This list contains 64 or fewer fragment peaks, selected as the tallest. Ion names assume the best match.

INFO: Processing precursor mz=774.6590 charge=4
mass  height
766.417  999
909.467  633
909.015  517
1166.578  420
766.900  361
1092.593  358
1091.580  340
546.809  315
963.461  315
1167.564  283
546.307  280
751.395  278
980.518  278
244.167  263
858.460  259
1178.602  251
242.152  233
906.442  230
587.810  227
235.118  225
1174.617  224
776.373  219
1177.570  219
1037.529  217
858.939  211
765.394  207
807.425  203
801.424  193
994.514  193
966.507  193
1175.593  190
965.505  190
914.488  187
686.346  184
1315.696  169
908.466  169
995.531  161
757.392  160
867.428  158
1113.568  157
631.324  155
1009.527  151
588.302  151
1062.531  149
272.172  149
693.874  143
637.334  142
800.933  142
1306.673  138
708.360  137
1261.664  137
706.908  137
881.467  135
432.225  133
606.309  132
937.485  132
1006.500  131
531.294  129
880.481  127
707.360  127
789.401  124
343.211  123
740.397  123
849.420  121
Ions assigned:
| m/z | ion |
|---|---|
| 432.225 | y4 |
| 531.294 | y5 +V |
| 966.507 | y8 +QIH(+57.02) |
| 1174.617 | y10 +HA |
| 587.810 | y10^2 |
| 637.334 | y11^2 +V |
| 693.874 | y12^2 +L |
| 751.395 | y13^2 +D |
| 800.933 | y14^2 +V |
| 858.460 | y15^2 +D |
| 606.309 | y16^3 +T |
| 965.505 | y17^2 +I |
| 242.152 | b2 +LQ |
| 708.360 | b6 |
| 807.425 | b7 +V |
| 908.466 | b8 +T |
| 1037.529 | b9 +E |
| 1166.578 | b10 +E |
| 707.360 | y6-H2O |
| 1261.664 | b11-H2O |
| 631.324 | b11-H2O^2 |
| 789.401 | b14-NH3^2 |
| 1009.527 | a9 |
Likeliest peptide: LQVEHTVTEEITDVDLVHAQIH(+57.02)VAEGR (confidence 50%); alternatively LQVEHTVTEEITDVDLVH(+57.02)AQIHVAEGR (confidence 25%); alternatively another sequence or form (confidence 25%)
The doubt is over which residue is modified.
Precursor neutral mass: 3094.607 Da

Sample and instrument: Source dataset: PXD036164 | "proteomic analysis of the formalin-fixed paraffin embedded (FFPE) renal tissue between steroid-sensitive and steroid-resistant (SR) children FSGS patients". The sample was prepared from Homo sapiens. Pediatric focal segmental glomerulosclerosis patients were compared by steroid response to find proteins and pathways linked to steroid resistance. Formalin-fixed paraffin-embedded renal biopsies from steroid-sensitive and steroid-resistant patients were profiled by label-free LC-MS/MS proteomics. Experimental condition: material: kidney biopsy, formalin-fixed paraffin-embedded; clinical group: focal segmental glomerulosclerosis (children). Peptides were generated by digestion with trypsin. Acquisition details: instrument Q Exactive HF, fragmentation HCD.